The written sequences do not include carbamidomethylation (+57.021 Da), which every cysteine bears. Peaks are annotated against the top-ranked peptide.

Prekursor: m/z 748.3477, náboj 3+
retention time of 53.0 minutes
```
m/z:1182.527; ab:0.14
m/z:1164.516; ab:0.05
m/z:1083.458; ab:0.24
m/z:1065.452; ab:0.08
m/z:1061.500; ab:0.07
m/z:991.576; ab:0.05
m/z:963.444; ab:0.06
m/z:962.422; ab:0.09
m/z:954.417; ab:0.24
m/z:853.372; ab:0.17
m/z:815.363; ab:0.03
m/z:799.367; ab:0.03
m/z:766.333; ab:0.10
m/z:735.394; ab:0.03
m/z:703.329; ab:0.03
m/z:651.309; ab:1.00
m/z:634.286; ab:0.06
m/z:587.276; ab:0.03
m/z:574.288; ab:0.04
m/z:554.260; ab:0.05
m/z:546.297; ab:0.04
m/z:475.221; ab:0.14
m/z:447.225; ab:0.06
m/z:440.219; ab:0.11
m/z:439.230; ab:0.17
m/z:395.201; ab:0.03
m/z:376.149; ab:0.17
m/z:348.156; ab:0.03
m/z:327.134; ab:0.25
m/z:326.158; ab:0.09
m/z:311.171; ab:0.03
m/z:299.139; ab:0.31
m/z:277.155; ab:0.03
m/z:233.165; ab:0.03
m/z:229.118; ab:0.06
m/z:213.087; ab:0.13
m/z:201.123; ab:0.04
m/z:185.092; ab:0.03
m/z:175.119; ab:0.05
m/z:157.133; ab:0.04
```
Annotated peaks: 651.309 y5, 299.139 a2, 327.134 b2, 954.417 y8, 1083.458 y9, 853.372 y7, 376.149 PDY internal, 439.230 y3, 1182.527 y10, 475.221 PDYV internal, 213.087 PD internal, 440.219 b3, 766.333 y6, 962.422 b7, 326.158 y5(2+), 1065.452 y9-H2O, 1061.500 b8, 229.118 VE internal, 634.286 y5-NH3, 1164.516 y10-H2O, 175.119 y1, 554.260 y4, 201.123 VE-CO internal, 574.288 PDYVV internal, 799.367 b6, 703.329 PDYVVE internal, 277.155 YL internal, 185.092 PD-CO internal
Rank 1: YYLFPDYVVETSDPDYTR
Conf.: 99%
Error: +4.7 ppm; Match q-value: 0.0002; From protein: Maltose-6'-phosphate glucosidase MalH (malH, B0MHY0); Species: Anaerostipes caccae; Precursor neutral mass: 2242.021 Da; Stretches of unproven order: F4-D6, Y16-T17

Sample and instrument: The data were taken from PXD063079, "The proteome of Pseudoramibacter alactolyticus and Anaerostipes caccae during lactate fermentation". Organisms in this study: Anaerostipes caccae and Pseudoramibacter alactolyticus. Conditions of this sample: material: cells; time: mid-exponential phase. Proteins were subjected to digestion with trypsin. Instrument: Q Exactive (fragmentation by HCD).